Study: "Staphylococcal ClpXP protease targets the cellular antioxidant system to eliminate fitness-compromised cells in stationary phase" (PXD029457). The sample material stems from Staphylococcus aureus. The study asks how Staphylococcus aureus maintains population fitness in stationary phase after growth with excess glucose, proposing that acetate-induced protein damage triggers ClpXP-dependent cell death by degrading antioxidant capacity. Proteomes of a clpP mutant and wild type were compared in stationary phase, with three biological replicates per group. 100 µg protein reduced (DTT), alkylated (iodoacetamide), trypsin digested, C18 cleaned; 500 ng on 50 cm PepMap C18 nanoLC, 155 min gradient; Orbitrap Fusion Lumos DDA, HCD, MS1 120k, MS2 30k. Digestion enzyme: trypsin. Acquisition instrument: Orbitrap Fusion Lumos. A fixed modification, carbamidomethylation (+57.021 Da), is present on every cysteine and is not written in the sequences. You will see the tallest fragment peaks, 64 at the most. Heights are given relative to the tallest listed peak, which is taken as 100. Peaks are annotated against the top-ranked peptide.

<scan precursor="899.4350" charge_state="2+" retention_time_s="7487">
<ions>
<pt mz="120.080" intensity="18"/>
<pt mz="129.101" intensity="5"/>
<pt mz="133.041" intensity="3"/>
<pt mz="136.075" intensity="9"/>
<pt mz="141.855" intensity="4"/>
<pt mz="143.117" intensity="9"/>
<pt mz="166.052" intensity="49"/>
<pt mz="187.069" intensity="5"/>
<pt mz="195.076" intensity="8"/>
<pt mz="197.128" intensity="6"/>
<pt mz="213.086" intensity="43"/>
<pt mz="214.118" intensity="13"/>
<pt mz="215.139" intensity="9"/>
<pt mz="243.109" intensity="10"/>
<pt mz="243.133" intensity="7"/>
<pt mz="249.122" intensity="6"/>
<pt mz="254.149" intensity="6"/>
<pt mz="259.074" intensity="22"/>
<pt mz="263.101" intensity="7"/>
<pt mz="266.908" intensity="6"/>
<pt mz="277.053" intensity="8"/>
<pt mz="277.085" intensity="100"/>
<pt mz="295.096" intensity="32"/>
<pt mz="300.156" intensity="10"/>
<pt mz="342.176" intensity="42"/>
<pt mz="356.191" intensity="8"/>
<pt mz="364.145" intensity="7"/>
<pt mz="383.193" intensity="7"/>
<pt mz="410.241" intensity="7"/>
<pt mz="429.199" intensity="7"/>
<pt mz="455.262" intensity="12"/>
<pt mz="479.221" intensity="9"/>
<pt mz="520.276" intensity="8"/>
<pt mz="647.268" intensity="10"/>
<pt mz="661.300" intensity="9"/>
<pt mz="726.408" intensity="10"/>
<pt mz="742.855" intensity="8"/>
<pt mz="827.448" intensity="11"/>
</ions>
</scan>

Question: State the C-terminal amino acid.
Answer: The residue is methionine (M).

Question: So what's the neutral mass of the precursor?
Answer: M = (m/z − 1.00728) × 2 = 1796.855 Da.

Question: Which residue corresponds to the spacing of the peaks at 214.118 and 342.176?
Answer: That is a gap of 128.058, so it matches glutamine (Q) (residue mass 128.059).

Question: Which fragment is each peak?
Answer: {"y1": 166.052, "y2": 295.096, "y4": 479.221, "b2": 214.118, "b3": 342.176, "b4": 455.262, "b7": 726.408, "b8": 827.448, "y2-H2O": 277.085, "DA internal": 187.069, "TL-H2O internal": 197.128, "TL internal": 215.139, "NQ internal": 243.109, "IE internal": 243.133, "TF internal": 249.122, "FD internal": 263.101, "DAI internal": 300.156, "NQI internal": 356.191, "DAIE internal": 429.199, "imm(F)": 120.080}

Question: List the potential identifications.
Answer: VNQIGTLTETFDAIEM[Oxidation]
Match confidence: near certain
Runners-up: none in contention

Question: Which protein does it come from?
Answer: Enolase (eno, O69174), residues 344 to 359.